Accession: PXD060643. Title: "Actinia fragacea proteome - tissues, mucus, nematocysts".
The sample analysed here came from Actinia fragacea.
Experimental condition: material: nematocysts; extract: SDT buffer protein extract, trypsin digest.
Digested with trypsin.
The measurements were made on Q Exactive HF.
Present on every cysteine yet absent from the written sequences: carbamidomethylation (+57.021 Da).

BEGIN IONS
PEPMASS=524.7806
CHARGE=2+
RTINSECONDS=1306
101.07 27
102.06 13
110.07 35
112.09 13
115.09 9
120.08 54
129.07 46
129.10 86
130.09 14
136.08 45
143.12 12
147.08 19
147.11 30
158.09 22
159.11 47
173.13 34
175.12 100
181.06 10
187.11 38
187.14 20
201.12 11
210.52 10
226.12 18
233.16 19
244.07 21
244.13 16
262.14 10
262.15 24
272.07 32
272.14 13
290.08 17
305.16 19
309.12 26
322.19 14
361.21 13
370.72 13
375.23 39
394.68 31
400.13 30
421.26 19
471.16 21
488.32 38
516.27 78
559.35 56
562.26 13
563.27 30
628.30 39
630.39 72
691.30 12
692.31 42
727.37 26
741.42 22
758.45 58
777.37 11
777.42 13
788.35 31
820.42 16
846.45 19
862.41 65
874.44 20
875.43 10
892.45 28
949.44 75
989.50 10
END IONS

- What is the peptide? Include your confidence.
  RDVQEVFR (prob. 0.99)

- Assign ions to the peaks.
  101.07 [Imm-Q]; 102.06 [Imm-E]; 112.09 [Imm-R-NH3]; 120.08 [Imm-F]; 158.09 [y1-NH3]; 175.12 [y1]; 272.14 [b2]; 305.16 [y2-NH3]; 322.19 [y2]; 421.26 [y3]; 516.27 [prec-NH3++]; 628.30 [b5]; 727.37 [b6]; 777.42 [y6]; 846.45 [a7]; 874.44 [b7]; 875.43 [y7-NH3]; 892.45 [y7]
Likely co-fragmented peptide: ECQAALTVR/2 at m/z 524.27, with 290.08 [b2]; 375.23 [y3]; 488.32 [y4]; 559.35 [y5]; 630.39 [y6]; 758.45 [y7]